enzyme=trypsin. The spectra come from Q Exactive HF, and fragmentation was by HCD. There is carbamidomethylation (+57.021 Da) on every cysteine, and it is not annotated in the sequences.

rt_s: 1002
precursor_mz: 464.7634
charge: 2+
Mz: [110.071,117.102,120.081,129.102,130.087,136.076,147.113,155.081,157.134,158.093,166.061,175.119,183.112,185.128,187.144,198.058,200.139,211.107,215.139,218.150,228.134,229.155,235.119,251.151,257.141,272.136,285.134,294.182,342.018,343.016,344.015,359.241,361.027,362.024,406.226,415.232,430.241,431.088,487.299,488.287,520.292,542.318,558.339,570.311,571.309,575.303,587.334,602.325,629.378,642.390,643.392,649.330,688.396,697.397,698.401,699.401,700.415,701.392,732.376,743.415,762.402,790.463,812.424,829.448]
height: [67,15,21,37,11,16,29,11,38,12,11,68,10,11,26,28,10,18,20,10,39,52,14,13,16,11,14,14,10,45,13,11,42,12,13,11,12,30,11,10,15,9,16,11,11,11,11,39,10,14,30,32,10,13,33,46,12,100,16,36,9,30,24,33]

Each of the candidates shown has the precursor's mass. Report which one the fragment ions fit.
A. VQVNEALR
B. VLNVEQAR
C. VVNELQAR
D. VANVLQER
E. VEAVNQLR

Candidate A. Matching the b and y ions to the spectrum gives 8 for A, 4 for B, 4 for C, 3 for D and 5 for E.

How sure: very high, 99%
Marked peaks:
  158.093 y1-17
  175.119 y1
  200.139 a2
  211.107 b2-17
  228.134 b2
  359.241 y3
  406.226 y7-18(2+)
  415.232 y7(2+)
  488.287 y4
  602.325 y5
  701.392 y6
  812.424 y7-17
  829.448 y7